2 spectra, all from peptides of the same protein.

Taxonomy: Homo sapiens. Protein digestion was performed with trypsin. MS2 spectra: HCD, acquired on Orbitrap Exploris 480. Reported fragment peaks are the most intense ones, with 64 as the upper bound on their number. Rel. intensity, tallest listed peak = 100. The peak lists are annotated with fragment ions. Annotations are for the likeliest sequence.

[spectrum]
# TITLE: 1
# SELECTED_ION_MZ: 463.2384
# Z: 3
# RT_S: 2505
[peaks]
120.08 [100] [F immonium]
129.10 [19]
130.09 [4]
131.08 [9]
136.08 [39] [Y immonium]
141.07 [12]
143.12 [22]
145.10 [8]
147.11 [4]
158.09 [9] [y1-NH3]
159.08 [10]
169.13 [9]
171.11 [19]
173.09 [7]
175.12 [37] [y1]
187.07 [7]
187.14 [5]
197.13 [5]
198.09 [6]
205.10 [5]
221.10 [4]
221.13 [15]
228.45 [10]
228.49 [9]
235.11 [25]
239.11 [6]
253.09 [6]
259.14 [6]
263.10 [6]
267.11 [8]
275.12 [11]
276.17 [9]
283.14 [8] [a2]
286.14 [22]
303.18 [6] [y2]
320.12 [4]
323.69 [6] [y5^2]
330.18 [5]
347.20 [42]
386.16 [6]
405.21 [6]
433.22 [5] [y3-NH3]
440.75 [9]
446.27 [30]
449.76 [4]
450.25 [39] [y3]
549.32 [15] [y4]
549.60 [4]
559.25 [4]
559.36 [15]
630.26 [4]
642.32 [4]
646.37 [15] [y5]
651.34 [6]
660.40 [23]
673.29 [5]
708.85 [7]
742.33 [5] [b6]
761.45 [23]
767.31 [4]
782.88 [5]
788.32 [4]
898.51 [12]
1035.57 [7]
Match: YFKDTSPVFQR
Chance of being right: 99%
Next best: none close
Probably mixed in: VADFGSATFDHEHHTTIVATR/5 at m/z 463.23, with b2 171.11, y2 276.17, b3 286.14, y3 347.20, y4 446.27, y5 559.36, y6 660.40, y7 761.45, y8 898.51, y9 1035.57

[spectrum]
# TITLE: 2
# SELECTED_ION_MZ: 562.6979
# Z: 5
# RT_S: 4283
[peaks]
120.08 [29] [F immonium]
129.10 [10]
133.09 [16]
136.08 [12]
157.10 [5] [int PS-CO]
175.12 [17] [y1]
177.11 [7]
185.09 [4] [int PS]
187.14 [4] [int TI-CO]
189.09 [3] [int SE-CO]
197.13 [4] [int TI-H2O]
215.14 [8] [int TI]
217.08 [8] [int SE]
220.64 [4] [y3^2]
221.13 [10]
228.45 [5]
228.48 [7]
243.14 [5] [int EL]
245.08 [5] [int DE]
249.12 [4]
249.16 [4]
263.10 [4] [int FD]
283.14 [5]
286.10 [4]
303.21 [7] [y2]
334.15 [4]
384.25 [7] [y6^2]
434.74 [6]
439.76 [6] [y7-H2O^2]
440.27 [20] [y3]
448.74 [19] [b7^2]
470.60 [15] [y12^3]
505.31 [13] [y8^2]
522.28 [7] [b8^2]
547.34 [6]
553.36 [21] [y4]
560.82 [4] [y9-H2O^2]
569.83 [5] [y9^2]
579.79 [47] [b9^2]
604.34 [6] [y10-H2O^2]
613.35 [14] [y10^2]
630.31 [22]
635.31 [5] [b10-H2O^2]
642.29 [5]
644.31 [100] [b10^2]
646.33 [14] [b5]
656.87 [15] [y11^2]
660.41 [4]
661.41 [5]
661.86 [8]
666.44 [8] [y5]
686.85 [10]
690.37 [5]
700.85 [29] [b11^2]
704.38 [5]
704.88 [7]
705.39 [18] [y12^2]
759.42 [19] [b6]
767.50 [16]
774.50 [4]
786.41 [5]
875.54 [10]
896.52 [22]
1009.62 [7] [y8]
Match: NRFVELHFDELPSSELETILHKR
Chance of being right: 99%
Next best: none close

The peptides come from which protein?
Midasin (MDN1, Q9NU22).